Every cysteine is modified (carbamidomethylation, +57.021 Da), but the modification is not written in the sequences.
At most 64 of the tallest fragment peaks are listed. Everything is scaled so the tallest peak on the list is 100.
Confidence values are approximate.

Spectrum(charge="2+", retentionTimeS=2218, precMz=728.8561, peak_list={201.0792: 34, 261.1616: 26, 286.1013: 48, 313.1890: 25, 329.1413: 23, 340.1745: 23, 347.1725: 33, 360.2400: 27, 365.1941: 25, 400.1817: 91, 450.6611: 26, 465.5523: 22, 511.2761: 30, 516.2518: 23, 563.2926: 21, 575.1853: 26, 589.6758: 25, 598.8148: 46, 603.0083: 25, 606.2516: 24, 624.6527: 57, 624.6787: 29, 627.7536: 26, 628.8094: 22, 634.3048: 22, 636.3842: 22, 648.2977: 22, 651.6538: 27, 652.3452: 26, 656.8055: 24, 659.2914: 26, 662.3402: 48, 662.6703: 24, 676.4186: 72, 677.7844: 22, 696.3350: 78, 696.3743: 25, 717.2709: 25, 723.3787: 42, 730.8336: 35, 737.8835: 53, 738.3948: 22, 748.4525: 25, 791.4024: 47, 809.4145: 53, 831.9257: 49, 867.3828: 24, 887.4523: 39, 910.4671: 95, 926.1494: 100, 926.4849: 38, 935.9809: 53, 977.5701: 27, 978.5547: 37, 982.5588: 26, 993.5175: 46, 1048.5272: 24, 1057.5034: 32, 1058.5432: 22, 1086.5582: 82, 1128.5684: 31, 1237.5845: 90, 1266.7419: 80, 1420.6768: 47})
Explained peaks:
329.14,b_3+
400.18,b_4+
628.81,y_11++
648.30,b_6+
696.34,y_6+
791.40,y_7-H2O+
809.41,y_7+
910.47,y_8+
1128.57,y_10+
Proposed sequence: AEQAFTLSETGFR, 0.99
Calculated mass: 1455.6994 Da; Error: -1.2 ppm; Matched intensity: 19%; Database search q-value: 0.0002; Source protein: Aldose 1-epimerase (CCNA_03432, A0A0H3CCA0); Location: 118-130; Organism: Caulobacter vibrioides; Stretches of unproven order: A1-E2, S8-R13

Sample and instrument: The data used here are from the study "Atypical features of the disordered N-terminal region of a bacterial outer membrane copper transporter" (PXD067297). In terms of species, the sample is from Caulobacter vibrioides NA1000. Experimental condition: strain: NA1000; medium: PYE. Cleaved with trypsin. The spectra were recorded on timsTOF Pro.